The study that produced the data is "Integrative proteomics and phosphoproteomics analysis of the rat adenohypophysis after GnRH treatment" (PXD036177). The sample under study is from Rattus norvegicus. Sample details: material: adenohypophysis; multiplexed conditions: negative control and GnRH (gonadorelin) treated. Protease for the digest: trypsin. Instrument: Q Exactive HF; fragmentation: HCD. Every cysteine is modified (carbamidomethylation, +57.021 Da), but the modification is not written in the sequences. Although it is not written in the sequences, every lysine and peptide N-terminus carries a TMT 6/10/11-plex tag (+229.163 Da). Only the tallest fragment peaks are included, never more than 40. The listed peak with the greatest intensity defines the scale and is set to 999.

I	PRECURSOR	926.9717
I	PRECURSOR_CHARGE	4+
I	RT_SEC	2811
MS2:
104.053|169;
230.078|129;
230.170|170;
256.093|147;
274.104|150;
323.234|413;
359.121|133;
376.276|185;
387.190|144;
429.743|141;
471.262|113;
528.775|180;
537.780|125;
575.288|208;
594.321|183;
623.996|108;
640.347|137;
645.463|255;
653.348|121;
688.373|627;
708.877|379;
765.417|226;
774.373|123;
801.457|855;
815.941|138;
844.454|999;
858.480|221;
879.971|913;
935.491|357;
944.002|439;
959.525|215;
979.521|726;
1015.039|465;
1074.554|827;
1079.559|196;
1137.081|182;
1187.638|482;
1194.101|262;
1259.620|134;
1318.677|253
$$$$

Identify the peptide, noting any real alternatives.
ESELLGTDLMNDEAAQAGTLHFNEEDLRK (confidence 99%)

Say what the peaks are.
376.28 → y1
645.46 → y3
323.23 → y3^2+
640.35 → y8^2+
708.88 → y9^2+
765.42 → y10^2+
815.94 → y11^2+
844.45 → y12^2+
879.97 → y13^2+
944.00 → y14^2+
979.52 → y15^2+
653.35 → y15^3+
1015.04 → y16^2+
1079.56 → y17^2+
1137.08 → y18^2+
1194.10 → y19^2+
1259.62 → y20^2+
575.29 → b3
688.37 → b4
801.46 → b5
858.48 → b6
959.53 → b7
1074.55 → b8
1187.64 → b9
1318.68 → b10
935.49 → y14-NH3^2+
230.08 → internal ND
256.09 → internal GTD-H2O
274.10 → internal GTD
359.12 → internal NDE
387.19 → internal LGTD
104.05 → immonium M
230.17 → whole tag

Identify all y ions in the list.
y1, y3, y8, y9, y10, y11, y12, y13, y14, y15, y16, y17, y18, y19 and y20.

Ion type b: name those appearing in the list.
b3, b4, b5, b6, b7, b8, b9 and b10.

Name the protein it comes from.
Proenkephalin-B (Pdyn, P06300), residues 133 to 161.